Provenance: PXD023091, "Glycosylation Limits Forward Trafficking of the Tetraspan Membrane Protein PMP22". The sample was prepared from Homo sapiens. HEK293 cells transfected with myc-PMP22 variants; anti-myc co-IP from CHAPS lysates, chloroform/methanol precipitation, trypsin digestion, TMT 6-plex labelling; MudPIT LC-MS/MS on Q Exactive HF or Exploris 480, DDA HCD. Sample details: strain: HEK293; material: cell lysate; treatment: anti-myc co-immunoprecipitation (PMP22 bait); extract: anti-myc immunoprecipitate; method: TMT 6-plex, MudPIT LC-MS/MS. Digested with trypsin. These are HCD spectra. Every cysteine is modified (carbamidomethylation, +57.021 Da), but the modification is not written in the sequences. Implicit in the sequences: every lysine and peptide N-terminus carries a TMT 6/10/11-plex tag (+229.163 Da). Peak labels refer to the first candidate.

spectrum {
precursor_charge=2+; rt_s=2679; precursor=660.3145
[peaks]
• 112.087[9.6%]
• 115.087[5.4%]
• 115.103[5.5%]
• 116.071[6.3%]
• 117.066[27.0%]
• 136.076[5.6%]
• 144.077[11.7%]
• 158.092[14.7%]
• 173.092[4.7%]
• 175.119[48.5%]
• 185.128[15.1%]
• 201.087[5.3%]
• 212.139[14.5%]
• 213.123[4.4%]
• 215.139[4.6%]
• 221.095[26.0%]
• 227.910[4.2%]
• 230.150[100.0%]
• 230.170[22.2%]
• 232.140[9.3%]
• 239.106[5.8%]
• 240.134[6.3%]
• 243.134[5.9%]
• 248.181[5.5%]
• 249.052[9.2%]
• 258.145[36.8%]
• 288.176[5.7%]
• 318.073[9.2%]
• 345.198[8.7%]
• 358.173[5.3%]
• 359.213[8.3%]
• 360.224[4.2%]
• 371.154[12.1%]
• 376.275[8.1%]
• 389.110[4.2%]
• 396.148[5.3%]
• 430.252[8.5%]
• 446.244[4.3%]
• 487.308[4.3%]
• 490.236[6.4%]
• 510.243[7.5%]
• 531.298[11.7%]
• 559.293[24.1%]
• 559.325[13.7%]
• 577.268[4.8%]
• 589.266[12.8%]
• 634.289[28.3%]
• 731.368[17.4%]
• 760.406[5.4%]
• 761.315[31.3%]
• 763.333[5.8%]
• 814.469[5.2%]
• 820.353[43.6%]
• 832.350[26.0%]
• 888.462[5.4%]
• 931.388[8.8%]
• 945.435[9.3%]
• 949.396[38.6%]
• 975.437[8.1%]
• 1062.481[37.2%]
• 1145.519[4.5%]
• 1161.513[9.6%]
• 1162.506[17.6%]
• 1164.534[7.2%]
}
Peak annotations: 112.087 is Imm-R-NH3, 158.092 is y1-NH3, 175.119 is y1, 230.170 is intact tag, 345.198 is b1, 358.173 is y3-NH3, 446.244 is a2, 559.325 is y5, 589.266 is b3, 731.368 is y7, 761.315 is b5, 832.350 is b6, 945.435 is b7, 975.437 is y9, 1145.519 is b9
Leading candidate: DEDGDALAER (prob. 99%)
Modifications: only the fixed ones
Chemical formula: C50[13C]4H87N14[15N]O23
Calculated mass: 1318.6204 Da
Backbone bonds with an ion: 6 of 9
Protein: Uncharacterized protein FAM241A (FAM241A, Q8N8J7)
Residues: 17-26
Species: Homo sapiens
Neutral mass: 1318.614 Da
Stretches of unproven order: E2-D3, G4-D5, A8-E9